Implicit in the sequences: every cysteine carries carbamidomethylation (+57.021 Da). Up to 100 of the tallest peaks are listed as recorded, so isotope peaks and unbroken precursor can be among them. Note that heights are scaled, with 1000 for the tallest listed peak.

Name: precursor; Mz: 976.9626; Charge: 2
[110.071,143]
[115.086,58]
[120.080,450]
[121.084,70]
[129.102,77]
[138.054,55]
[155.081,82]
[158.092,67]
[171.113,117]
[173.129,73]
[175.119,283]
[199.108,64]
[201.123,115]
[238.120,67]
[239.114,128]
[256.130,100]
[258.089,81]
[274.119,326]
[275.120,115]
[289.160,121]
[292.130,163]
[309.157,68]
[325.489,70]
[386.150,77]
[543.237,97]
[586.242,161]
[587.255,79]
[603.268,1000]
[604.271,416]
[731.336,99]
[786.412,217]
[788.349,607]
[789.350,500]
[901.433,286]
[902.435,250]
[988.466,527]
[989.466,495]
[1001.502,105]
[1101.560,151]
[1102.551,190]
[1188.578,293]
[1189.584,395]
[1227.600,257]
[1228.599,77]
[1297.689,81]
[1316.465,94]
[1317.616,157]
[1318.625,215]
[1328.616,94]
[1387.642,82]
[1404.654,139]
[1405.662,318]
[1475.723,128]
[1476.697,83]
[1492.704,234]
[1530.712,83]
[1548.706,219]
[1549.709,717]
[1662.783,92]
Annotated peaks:
y1: 175.119
y3: 289.160
y6: 603.268
y7: 731.336
y8: 788.349
y9: 901.433
y10: 988.466
y11: 1101.560
y12: 1188.578
y13: 1317.616
y14: 1404.654
y16: 1548.706
b3: 292.130
y1-NH3: 158.092
y6-NH3: 586.242
y14-NH3: 1387.642
y16-H2O: 1530.712
b3-H2O: 274.119
PG internal: 155.081
LG internal: 171.113
SL-CO internal: 173.129
SL internal: 201.123
F immonium: 120.080
F immonium isotope: 121.084
b3-H2O isotope: 275.120
y6 isotope: 604.271
y8 isotope: 789.350
y9 isotope: 902.435
y10 isotope: 989.466
y12 isotope: 1189.584
y13 isotope: 1318.625
First choice: GSFLGSSESLSLGQPGCGGR 99%
Modified residues: only the fixed ones
Chemical formula: C80H129N25O30S
Monoisotopic mass: 1951.9058 Da
Precursor error: +2.5 ppm
Share of listed intensity explained: 68%
Cleavages seen: 13 of 19
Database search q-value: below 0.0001
Protein's organism: Toxoplasma gondii
Order not shown by the fragments: G1-F3, G5-S6, P15-C17

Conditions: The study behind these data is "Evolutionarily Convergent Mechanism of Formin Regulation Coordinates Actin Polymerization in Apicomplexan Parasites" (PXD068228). Taxon: Toxoplasma gondii ME49. Recorded for this sample: strain: ME49; extract: in-gel tryptic digest. Protease for the digest: trypsin. Which instrument? Orbitrap Eclipse.